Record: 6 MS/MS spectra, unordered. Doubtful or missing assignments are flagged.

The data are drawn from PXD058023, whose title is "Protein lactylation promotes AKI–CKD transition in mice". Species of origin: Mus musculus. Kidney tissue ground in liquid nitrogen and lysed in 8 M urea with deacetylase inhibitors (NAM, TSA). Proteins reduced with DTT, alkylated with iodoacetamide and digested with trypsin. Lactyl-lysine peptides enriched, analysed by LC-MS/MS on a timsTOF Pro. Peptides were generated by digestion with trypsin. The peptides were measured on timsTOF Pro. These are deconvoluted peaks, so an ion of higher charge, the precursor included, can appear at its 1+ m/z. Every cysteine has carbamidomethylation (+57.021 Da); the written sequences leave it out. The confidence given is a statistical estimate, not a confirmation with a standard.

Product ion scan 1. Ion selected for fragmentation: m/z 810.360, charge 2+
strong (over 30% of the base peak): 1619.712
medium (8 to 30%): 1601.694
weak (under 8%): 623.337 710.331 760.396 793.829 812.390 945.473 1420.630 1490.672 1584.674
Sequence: EACANENAHK(hib)DFK, doubtful
Fragment annotation:
| m/z | ion |
|---|---|
| 1619.712 | precursor |
| 760.396 | y5 |
| 623.337 | y4 |
| 710.331 | y11++ |
| 1490.672 | y12 |
| 945.473 | y7 |

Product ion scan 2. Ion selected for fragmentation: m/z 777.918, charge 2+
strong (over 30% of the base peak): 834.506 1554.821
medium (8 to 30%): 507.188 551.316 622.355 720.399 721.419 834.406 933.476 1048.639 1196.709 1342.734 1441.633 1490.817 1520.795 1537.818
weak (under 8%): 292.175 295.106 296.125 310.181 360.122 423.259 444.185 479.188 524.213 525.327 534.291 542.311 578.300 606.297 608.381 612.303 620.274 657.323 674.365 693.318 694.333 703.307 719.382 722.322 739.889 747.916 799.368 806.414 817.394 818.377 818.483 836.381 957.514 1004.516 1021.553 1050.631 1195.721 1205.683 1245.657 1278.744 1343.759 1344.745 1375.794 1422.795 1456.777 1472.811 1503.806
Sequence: DPM(ox)FK(hib)LVAQLYK, fairly confident
Fragment annotation:
| m/z | ion |
|---|---|
| 1554.821 | precursor |
| 834.506 | y7 |
| 622.355 | y5 |
| 721.419 | y6 |
| 1048.639 | y8 |
| 720.399 | y11++ |
| 1342.734 | y10 |
| 507.188 | b4 |
| 933.476 | b7 |
| 551.316 | y4 |
| 834.406 | b6 |
| 1195.721 | y9 |
| 360.122 | b3 |
| 423.259 | y3 |
| 1278.744 | y10-CH4SO |
| 806.414 | a6 |
| 657.323 | b5-CH4SO |
| 606.297 | internal-PM(ox)FK(hib) |
| 1375.794 | y11-CH4SO |
| 310.181 | y2 |
| 1245.657 | b10 |
| 1004.516 | b8 |
| 719.382 | internal-PM(ox)FK(hib)L |
| 534.291 | y4-NH3 |
| 703.307 | b5-H2O |
| 296.125 | b3-CH4SO |
| 817.394 | b6-NH3 |

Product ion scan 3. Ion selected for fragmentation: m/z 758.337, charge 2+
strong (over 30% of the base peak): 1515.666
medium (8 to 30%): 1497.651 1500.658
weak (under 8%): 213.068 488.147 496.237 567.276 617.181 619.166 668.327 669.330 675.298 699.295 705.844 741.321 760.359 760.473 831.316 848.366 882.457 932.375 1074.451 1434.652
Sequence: QM(ox)NDEK(hib)TAADYK, tentative
Fragment annotation:
| m/z | ion |
|---|---|
| 1515.666 | precursor |
| 617.181 | b5-NH3 |
| 831.316 | b6-NH3 |
| 496.237 | y4 |
| 668.327 | y6 |
| 567.276 | y5 |
| 882.457 | y7 |
| 1074.451 | b9-NH3 |
| 932.375 | b7-NH3 |
| 488.147 | b4-NH3 |

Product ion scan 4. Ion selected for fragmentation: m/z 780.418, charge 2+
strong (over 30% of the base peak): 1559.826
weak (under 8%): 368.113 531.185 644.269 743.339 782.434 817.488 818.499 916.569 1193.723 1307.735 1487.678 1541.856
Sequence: HDDYLVMLK(hib)AIR, tentative
Fragment annotation:
| m/z | ion |
|---|---|
| 1559.826 | precursor |
| 916.569 | y7 |
| 644.269 | b5 |
| 531.185 | b4 |
| 1307.735 | y10 |
| 817.488 | y6 |
| 743.339 | b6 |

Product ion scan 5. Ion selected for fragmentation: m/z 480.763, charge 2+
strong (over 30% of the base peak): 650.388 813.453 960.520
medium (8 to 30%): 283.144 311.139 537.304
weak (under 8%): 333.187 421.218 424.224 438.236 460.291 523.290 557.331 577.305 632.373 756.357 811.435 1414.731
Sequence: FYIVW(kyn)TK, fairly confident
Fragment annotation:
| m/z | ion |
|---|---|
| 650.388 | y5 |
| 813.453 | y6 |
| 960.520 | precursor |
| 537.304 | y4 |
| 283.144 | a2 |
| 311.139 | b2 |
| 438.236 | y3 |
| 424.224 | b3 |
| 523.290 | b4 |
| 632.373 | y5-H2O |

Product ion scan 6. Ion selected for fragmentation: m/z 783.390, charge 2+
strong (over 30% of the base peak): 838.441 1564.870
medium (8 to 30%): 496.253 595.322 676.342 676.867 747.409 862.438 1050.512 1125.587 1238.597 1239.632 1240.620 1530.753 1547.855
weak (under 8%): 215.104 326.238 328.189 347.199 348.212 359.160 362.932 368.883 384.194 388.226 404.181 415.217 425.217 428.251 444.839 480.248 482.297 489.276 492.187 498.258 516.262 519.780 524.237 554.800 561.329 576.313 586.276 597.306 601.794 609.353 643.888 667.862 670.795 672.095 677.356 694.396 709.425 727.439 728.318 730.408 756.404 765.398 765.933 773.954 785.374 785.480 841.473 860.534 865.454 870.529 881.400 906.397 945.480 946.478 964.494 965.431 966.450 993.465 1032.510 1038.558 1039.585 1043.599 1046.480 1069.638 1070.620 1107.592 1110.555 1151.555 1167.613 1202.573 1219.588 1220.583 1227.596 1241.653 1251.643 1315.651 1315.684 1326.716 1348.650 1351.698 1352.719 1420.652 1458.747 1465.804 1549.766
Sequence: VDLSTSTDWK(hib)EAK, fairly confident
Fragment annotation:
| m/z | ion |
|---|---|
| 747.409 | y5 |
| 862.438 | y6 |
| 676.342 | y11++ |
| 1050.512 | y8 |
| 1238.597 | y10 |
| 516.262 | b5 |
| 561.329 | y4 |
| 498.258 | b5-H2O |
| 1151.555 | y9 |
| 415.217 | b4 |
| 601.794 | b10-NH3++ |
| 1220.583 | y10-H2O |
| 215.104 | b2 |
| 347.199 | y3 |
| 1202.573 | b10-NH3 |
| 1219.588 | b10 |
| 328.189 | b3 |
| 1348.650 | b11 |
| 1032.510 | y8-H2O |
| 945.480 | y7-H2O |
| 1351.698 | y11 |